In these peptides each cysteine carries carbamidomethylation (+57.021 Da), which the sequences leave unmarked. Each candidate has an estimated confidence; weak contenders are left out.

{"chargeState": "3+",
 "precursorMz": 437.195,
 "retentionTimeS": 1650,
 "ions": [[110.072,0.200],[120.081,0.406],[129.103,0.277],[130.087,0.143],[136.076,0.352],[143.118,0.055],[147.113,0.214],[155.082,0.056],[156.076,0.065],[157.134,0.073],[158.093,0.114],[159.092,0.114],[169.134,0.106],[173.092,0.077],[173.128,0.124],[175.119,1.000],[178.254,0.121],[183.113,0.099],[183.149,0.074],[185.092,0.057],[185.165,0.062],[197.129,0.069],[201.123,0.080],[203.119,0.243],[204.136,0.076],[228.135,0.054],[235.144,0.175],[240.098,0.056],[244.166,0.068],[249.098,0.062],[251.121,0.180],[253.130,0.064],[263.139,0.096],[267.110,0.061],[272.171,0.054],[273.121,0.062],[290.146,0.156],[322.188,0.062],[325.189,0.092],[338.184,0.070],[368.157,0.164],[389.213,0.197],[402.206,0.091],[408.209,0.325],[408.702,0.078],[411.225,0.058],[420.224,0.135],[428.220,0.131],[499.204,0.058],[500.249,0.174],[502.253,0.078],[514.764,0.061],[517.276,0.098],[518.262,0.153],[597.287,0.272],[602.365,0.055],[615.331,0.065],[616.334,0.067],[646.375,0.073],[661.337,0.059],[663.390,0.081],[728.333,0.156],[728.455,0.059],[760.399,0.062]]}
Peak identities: y1 at 175.12 | y2 at 290.15 | y3 at 389.21 | y4 at 517.28 | b3 at 368.16 | b4 at 499.20 | y1-NH3 at 158.09 | y2-NH3 at 273.12 | y4-NH3 at 500.25 | imm H at 110.07 | imm F at 120.08
Candidate sequences:
- TEHMFM(ox)QVDR (confidence 0.85)
- TEHM(ox)FMQVDR (confidence 0.15)
Mods: oxidation on M6 | Calculated mass: 1308.5591 Da | Explained intensity: 32% | Backbone bonds with an ion: 6 of 9 | Precursor neutral mass: 1308.563 Da

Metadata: Taxonomy: Moorella thermoacetica ATCC 39073. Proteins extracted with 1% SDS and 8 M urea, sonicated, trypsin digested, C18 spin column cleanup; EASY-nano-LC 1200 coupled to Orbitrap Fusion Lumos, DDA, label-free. Sample details: strain: ATCC 39073. Digestion: trypsin. Peptides were fragmented with HCD and the spectra were recorded on Orbitrap Fusion Lumos.